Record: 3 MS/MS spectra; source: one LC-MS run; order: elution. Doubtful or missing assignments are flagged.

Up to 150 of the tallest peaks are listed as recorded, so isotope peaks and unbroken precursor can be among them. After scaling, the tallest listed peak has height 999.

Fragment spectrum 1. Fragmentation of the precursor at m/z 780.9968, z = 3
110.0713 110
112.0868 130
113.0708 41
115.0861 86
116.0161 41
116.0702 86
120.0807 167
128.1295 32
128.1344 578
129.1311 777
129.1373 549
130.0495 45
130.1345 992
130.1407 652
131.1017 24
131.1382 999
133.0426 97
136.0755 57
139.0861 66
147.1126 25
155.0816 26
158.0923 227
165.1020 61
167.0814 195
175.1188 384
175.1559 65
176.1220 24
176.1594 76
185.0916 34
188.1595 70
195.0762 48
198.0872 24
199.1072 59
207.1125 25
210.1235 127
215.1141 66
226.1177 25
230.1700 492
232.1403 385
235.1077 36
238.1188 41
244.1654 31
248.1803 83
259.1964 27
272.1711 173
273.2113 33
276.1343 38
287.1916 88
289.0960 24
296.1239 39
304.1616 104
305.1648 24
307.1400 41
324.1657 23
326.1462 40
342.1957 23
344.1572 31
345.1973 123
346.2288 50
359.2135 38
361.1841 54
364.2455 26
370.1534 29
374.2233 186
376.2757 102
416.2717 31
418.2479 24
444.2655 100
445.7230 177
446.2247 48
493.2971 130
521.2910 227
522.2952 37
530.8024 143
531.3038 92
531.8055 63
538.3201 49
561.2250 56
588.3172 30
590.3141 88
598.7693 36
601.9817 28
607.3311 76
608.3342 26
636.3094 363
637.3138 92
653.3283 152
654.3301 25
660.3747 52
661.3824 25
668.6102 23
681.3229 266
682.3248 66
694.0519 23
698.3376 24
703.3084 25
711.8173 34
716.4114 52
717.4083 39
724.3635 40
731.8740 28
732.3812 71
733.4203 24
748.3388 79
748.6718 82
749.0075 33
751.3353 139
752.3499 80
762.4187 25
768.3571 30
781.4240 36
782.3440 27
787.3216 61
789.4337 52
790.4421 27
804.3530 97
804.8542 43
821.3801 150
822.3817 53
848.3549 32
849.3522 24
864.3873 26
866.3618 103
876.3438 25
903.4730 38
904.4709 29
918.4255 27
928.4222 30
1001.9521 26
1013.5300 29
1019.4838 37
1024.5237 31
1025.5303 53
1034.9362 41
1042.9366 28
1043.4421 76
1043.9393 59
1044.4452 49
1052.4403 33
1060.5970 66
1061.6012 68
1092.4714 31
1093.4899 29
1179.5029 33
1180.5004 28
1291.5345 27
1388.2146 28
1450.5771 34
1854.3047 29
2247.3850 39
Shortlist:
1. [TMT6plex]-GSFC[Carbamidomethyl]AS[Phospho]PESSRDDFQEGR | firm, 99%
Elemental formula: C90[13C]4H143N27[15N]O38PS
Intensity explained: 65%
Marked peaks:
m/z 112.0868: R-NH3 immonium
m/z 120.0807: F immonium
m/z 128.1295: reporter ion
m/z 128.1344: reporter ion
m/z 129.1311: reporter ion
m/z 129.1373: reporter ion
m/z 130.1345: reporter ion
m/z 130.1407: reporter ion
m/z 131.1382: reporter ion
m/z 133.0426: C(cam) immonium
m/z 158.0923: y1-NH3
m/z 175.1188: y1
m/z 176.1220: y1 M+1
m/z 207.1125: internal SF-CO
m/z 215.1141: y2-NH3
m/z 230.1700: whole tag
m/z 232.1403: y2
m/z 235.1077: internal SF
m/z 259.1964: a1
m/z 276.1343: internal FQ
m/z 287.1916: b1
m/z 344.1572: y3-NH3
m/z 346.2288: a2
m/z 361.1841: y3
m/z 374.2233: b2
m/z 493.2971: a3
m/z 521.2910: b3
m/z 522.2952: b3 M+1
m/z 598.7693: y10^2+
m/z 636.3094: y5
m/z 637.3138: y5 M+1
m/z 653.3283: a4
m/z 654.3301: a4 M+1
m/z 681.3229: b4
m/z 682.3248: b4 M+1
m/z 703.3084: y12-NH3^2+
m/z 711.8173: y12^2+
m/z 748.3388: prec-H3PO4^3+
m/z 748.6718: prec-H3PO4^3+ M+1
m/z 749.0075: prec-H3PO4^3+ M+2
m/z 751.3353: y6
m/z 804.3530: b13-H3PO4^2+
m/z 804.8542: b13-H3PO4^2+ M+1
m/z 821.3801: b6-H3PO4
m/z 822.3817: b6-H3PO4 M+1
m/z 848.3549: y7-H2O
m/z 849.3522: y7-H2O M+1
m/z 866.3618: y7
m/z 918.4255: b7-H3PO4
m/z 1092.4714: y9-NH3
m/z 1179.5029: y10-NH3
m/z 1180.5004: y10-NH3 M+1

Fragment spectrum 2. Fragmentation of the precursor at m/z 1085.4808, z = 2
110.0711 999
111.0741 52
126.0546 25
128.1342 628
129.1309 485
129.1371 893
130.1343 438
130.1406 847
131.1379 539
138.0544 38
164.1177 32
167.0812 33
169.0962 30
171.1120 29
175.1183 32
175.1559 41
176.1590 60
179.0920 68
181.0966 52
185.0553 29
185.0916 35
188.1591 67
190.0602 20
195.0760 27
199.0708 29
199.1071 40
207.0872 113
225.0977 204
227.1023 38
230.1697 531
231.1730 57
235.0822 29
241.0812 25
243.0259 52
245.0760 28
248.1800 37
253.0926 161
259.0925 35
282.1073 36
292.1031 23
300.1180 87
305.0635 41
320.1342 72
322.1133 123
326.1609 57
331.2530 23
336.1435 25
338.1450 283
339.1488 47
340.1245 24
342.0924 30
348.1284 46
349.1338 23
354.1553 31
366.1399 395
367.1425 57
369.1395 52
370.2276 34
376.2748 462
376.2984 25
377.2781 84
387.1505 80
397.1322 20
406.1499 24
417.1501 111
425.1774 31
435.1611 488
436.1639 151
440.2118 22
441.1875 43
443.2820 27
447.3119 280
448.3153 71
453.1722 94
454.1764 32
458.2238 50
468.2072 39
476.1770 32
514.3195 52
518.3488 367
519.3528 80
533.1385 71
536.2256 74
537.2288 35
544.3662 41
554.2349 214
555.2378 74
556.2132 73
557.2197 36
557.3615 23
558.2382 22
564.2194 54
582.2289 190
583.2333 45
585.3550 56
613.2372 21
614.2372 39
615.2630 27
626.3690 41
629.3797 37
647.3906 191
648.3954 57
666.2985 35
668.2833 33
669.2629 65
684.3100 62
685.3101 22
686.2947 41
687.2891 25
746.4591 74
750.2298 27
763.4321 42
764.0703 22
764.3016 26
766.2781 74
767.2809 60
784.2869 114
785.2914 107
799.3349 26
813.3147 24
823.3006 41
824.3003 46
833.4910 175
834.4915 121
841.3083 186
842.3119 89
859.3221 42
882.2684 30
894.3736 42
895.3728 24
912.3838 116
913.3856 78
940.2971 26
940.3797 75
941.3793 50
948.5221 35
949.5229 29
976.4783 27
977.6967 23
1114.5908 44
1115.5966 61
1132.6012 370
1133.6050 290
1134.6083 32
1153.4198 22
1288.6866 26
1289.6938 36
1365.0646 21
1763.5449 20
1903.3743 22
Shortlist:
1. [Acetyl]-ADHS[Phospho]FSDGVPSDSVEAAK[TMT6plex] | fair, 70%
2. [Acetyl]-ADHSFS[Phospho]DGVPSDSVEAAK[TMT6plex] | speculative, 30%
Marked peaks for the leading candidate:
m/z 110.0711: H immonium
m/z 111.0741: H immonium M+1
m/z 128.1342: reporter ion
m/z 129.1309: reporter ion
m/z 129.1371: reporter ion
m/z 130.1343: reporter ion
m/z 130.1406: reporter ion
m/z 131.1379: reporter ion
m/z 167.0812: internal PS-H2O
m/z 185.0916: internal PS
m/z 225.0977: internal DH-CO
m/z 230.1697: whole tag
m/z 231.1730: whole tag M+1
m/z 253.0926: internal DH
m/z 282.1073: internal PSD-H2O
m/z 300.1180: internal PSD
m/z 305.0635: internal HS[Phospho]
m/z 338.1450: a3
m/z 339.1488: a3 M+1
m/z 348.1284: b3-H2O
m/z 349.1338: b3-H2O M+1
m/z 366.1399: b3
m/z 367.1425: b3 M+1
m/z 376.2748: y1
m/z 377.2781: y1 M+1
m/z 387.1505: internal PSDS
m/z 435.1611: b4-H3PO4
m/z 436.1639: b4-H3PO4 M+1
m/z 447.3119: y2
m/z 448.3153: y2 M+1
m/z 518.3488: y3
m/z 519.3528: y3 M+1
m/z 533.1385: b4
m/z 582.2289: b5-H3PO4
m/z 583.2333: b5-H3PO4 M+1
m/z 615.2630: internal PSDSVE
m/z 629.3797: y4-H2O
m/z 647.3906: y4
m/z 648.3954: y4 M+1
m/z 669.2629: b6-H3PO4
m/z 746.4591: y5
m/z 784.2869: b7-H3PO4
m/z 785.2914: b7-H3PO4 M+1
m/z 833.4910: y6
m/z 834.4915: y6 M+1
m/z 841.3083: b8-H3PO4
m/z 842.3119: b8-H3PO4 M+1
m/z 882.2684: b7
m/z 940.3797: b9-H3PO4
m/z 941.3793: b9-H3PO4 M+1
m/z 948.5221: y7
m/z 949.5229: y7 M+1
m/z 1114.5908: y9-H2O
m/z 1115.5966: y9-H2O M+1
m/z 1132.6012: y9
m/z 1133.6050: y9 M+1
m/z 1134.6083: y9 M+2
m/z 1288.6866: y11
m/z 1289.6938: y11 M+1

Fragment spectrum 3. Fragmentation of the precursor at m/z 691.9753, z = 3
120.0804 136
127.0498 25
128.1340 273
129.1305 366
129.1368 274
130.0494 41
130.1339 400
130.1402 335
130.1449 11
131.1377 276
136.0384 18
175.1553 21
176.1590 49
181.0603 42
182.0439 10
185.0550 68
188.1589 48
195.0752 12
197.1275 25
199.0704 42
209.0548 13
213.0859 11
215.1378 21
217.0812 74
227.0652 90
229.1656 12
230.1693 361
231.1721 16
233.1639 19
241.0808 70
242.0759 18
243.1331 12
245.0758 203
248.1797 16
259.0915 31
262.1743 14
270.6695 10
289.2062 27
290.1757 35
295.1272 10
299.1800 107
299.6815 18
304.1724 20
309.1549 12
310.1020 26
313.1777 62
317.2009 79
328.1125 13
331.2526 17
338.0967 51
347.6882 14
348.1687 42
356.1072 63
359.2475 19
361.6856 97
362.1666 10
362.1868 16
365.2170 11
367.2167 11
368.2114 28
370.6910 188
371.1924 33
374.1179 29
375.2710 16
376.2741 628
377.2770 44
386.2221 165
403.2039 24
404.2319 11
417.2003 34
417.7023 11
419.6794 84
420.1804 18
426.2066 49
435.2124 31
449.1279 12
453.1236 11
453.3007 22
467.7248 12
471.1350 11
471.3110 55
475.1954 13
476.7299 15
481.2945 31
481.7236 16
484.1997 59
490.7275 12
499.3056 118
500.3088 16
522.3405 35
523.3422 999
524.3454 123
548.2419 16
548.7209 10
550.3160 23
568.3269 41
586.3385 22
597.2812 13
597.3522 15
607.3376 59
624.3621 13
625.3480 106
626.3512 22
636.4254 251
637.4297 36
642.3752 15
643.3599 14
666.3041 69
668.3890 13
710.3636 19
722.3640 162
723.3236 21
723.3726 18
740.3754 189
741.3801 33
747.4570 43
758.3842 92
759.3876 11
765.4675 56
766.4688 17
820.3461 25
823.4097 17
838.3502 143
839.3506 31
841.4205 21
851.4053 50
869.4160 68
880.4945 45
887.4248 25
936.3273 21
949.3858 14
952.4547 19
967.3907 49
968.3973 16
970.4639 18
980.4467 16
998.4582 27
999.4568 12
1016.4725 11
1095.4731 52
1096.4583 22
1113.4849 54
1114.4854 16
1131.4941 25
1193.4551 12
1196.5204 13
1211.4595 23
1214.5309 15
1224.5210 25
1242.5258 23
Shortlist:
1. [TMT6plex]-SS[Phospho]LS[Phospho]GDEEDELFK[TMT6plex] | firm, 98%
Elemental formula: C77[13C]8H136N16[15N]2O37P2
Intensity explained: 65%
Marked peaks:
m/z 120.0804: F immonium
m/z 128.1340: reporter ion
m/z 129.1305: reporter ion
m/z 129.1368: reporter ion
m/z 130.1339: reporter ion
m/z 130.1402: reporter ion
m/z 130.1449: reporter ion
m/z 131.1377: reporter ion
m/z 215.1378: internal EL-CO
m/z 217.0812: internal DE-CO
m/z 227.0652: internal DE-H2O
m/z 230.1693: whole tag
m/z 231.1721: whole tag M+1
m/z 241.0808: internal EE-H2O
m/z 243.1331: internal EL
m/z 245.0758: internal DE
m/z 259.0915: internal EE
m/z 262.1743: y2^2+
m/z 289.2062: a1
m/z 317.2009: b1
m/z 356.1072: internal DEE-H2O
m/z 359.2475: y1-NH3
m/z 374.1179: internal DEE
m/z 376.2741: y1
m/z 377.2770: y1 M+1
m/z 386.2221: b2-H3PO4
m/z 484.1997: b2
m/z 499.3056: b3-H3PO4
m/z 500.3088: b3-H3PO4 M+1
m/z 523.3422: y2
m/z 524.3454: y2 M+1
m/z 597.2812: b3
m/z 636.4254: y3
m/z 637.4297: y3 M+1
m/z 666.3041: b4-H3PO4
m/z 723.3236: b5-H3PO4
m/z 747.4570: y4-H2O
m/z 765.4675: y4
m/z 766.4688: y4 M+1
m/z 838.3502: b6-H3PO4
m/z 839.3506: b6-H3PO4 M+1
m/z 880.4945: y5
m/z 936.3273: b6
m/z 967.3907: b7-H3PO4
m/z 968.3973: b7-H3PO4 M+1
m/z 1211.4595: b9-H3PO4

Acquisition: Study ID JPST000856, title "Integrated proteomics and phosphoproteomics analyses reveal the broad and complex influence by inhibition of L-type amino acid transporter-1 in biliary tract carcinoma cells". The sample was obtained from Homo sapiens. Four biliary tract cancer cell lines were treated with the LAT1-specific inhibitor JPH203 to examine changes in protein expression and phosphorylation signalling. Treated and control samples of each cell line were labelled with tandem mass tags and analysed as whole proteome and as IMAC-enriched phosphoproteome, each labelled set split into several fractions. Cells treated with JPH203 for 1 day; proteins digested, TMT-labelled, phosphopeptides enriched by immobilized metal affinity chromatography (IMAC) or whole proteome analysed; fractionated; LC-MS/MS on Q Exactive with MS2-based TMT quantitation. Sample conditions: strain: KKU-100; material: biliary tract cancer cells; extract: IMAC phosphopeptide enrichment. Digestion of the proteins employed trypsin. Mass spectrometer: Q Exactive.